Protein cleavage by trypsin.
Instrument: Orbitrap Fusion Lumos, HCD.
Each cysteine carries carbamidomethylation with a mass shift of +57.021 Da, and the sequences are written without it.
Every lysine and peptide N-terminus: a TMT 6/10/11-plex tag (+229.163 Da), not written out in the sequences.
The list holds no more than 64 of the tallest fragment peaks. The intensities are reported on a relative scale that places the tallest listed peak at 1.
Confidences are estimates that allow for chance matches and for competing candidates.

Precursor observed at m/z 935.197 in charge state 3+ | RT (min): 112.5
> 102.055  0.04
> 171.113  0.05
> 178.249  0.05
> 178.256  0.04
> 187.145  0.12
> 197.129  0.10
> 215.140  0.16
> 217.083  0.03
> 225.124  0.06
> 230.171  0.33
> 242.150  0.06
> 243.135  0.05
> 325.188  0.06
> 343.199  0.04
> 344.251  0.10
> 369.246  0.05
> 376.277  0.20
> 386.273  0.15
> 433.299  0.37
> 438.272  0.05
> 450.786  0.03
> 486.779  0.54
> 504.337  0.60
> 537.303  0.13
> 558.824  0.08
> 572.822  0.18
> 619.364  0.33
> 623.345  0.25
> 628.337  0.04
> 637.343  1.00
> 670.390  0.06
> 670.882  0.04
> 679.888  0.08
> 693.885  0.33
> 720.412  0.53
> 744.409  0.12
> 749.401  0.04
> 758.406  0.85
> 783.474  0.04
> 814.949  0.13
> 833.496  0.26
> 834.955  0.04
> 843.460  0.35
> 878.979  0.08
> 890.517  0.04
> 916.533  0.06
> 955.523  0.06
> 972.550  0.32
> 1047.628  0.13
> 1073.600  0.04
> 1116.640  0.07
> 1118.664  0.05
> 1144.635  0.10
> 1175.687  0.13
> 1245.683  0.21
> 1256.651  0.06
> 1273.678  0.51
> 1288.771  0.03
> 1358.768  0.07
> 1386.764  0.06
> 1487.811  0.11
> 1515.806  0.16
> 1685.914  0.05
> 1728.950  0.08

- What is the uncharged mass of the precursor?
  First m/z − 1.00728, then × 3: 2802.569 Da.

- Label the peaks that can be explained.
  m/z 376.28: y1 +K
m/z 433.30: y2 +G
m/z 504.34: y3 +A
m/z 619.36: y4 +D
m/z 720.41: y5 +T
m/z 833.50: y6 +L
m/z 1047.63: y8 +IT
m/z 1118.66: y9 +A
m/z 1175.69: y10 +G
m/z 1288.77: y11 +L
m/z 386.27: b1 +R
m/z 972.55: b7
m/z 486.78: b7++
m/z 1073.60: b8 +T
m/z 537.30: b8++
m/z 1144.64: b9 +A
m/z 572.82: b9++
m/z 1273.68: b10 +E
m/z 637.34: b10++
m/z 1386.76: b11 +I
m/z 693.89: b11++
m/z 1515.81: b12 +E
m/z 758.41: b12++
m/z 814.95: b13++ +L
m/z 1685.91: b14 +G
m/z 843.46: b14++
m/z 878.98: b15++ +A
m/z 916.53: y7-H2O
m/z 670.39: b4-NH3
m/z 783.47: b5-NH3
m/z 955.52: b7-NH3
m/z 1256.65: b10-NH3
m/z 628.34: b10-H2O++
m/z 749.40: b12-H2O++
m/z 1116.64: a9
m/z 1245.68: a10
m/z 1358.77: a11
m/z 1487.81: a12
m/z 171.11: LG internal
m/z 187.15: IT-CO internal
m/z 197.13: IT-H2O internal
m/z 215.14: IT internal
m/z 217.08: DT internal
m/z 225.12: EI-H2O internal
m/z 242.15: LGA internal
m/z 243.14: EI internal
m/z 343.20: GAIT internal
m/z 102.06: immonium E
m/z 230.17: cleaved tag

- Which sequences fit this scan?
  1. RPGFLGDTAEIELGAITLTDAGK (0.99)